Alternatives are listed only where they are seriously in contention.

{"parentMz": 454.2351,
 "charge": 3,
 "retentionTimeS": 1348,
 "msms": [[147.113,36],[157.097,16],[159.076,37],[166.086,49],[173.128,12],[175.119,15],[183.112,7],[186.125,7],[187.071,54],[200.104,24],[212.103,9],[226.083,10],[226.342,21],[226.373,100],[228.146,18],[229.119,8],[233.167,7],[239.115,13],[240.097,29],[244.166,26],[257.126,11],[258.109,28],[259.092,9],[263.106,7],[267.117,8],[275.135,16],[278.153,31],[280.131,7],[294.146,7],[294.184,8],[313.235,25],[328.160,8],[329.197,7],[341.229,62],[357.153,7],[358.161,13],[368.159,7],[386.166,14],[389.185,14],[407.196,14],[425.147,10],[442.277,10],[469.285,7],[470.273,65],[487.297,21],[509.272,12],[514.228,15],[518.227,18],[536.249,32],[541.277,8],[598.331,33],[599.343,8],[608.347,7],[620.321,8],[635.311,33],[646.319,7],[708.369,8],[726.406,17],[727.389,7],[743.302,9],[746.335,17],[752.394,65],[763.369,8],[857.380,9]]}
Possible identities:
1) RALEQQVEEMK, probability 99%
Elemental formula: C56H97N17O20S
Monoisotopic mass: 1359.6816 Da
Order taken from the database: R1-A2, V7-E8
Interpreted peaks:
y1: 147.113
b2: 228.146
y2: 278.153
a3: 313.235
b3: 341.229
int(VEE): 358.161
int(EQQ-H2O): 368.159
int(EQQ): 386.166
y3-H2O: 389.185
y3: 407.196
a4: 442.277
b4: 470.273
y4-H2O: 518.227
b5: 598.331
y5: 635.311
y6-NH3: 746.335
y6: 763.369

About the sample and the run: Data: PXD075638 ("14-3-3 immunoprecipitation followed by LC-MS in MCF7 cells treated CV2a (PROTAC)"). The biological material was derived from Homo sapiens. Sample conditions: strain: MCF7; material: cells; extract: pan-14-3-3 immunoprecipitation. The protease used was trypsin. Instrument and fragmentation method: Orbitrap Exploris 480, HCD.